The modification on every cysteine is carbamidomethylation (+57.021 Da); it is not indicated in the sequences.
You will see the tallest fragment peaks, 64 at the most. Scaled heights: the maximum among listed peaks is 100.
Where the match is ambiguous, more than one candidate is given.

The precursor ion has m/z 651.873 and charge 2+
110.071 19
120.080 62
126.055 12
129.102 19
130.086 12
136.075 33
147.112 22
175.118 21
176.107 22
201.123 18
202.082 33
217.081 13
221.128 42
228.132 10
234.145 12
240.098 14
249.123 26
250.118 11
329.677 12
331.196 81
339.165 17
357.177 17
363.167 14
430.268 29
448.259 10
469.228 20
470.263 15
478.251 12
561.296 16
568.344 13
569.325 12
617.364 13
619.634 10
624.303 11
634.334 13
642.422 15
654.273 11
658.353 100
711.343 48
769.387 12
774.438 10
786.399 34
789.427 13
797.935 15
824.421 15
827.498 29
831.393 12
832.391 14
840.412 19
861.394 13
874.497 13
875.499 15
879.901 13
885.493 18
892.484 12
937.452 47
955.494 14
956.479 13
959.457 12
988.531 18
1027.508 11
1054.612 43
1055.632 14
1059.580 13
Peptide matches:
1. FTGGLGQLVVPSK - 0.99
Bonds covered: 8 of 12 | From protein: TSC22 domain family protein 4 (TSC22D4, Q9Y3Q8) | Protein positions: 166-178 | Organism: Homo sapiens | Residues whose order the peaks leave open: F1-T2, G6-Q7, L8-V9
Matched peaks: 120.080: Imm-F; 129.102: y1-H2O+; 130.086: y1-NH3+; 147.112: y1+; 221.128: a2+; 228.132: internal GGL; 234.145: y2+; 249.123: b2+; 331.196: y3+; 363.167: b4+; 430.268: y4+; 569.325: y12-H2O++; 642.422: y6+; 827.498: y8+; 1054.612: y11+

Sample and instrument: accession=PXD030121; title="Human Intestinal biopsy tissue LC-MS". The material is from Homo sapiens. The sample: material: colon biopsy tissue; clinical group: severe ulcerative colitis; treatment: none (no infliximab history). Proteolysis: trypsin. MS/MS on Orbitrap Exploris 480, fragmentation by HCD.